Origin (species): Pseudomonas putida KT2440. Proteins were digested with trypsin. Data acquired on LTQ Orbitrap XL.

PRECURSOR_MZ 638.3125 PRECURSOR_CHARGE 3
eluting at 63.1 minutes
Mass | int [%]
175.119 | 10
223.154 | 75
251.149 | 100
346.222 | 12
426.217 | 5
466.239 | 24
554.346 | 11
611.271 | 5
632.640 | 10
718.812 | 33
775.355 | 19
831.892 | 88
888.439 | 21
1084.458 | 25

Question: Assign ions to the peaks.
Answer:
175.12	y1 +R
426.22	y3 +HN
1084.46	y9
611.27	y10²⁺ +H
718.81	y13²⁺ +TGG
775.36	y14²⁺ +I
831.89	y15²⁺ +L
888.44	y16²⁺ +L
251.15	b2 +HL
346.22	b3-H2O
223.15	a2
632.64	precursor-NH3³⁺

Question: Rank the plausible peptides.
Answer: HLLITGGHGDEDEIHNR, 99%

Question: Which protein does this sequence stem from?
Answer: hydroxymethylpyrimidine kinase (thiD, Q88DP2), residues 171 to 187.

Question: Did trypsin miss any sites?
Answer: No site was missed.

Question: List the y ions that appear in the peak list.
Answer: y1, y3, y9, y10, y13, y14, y15 and y16.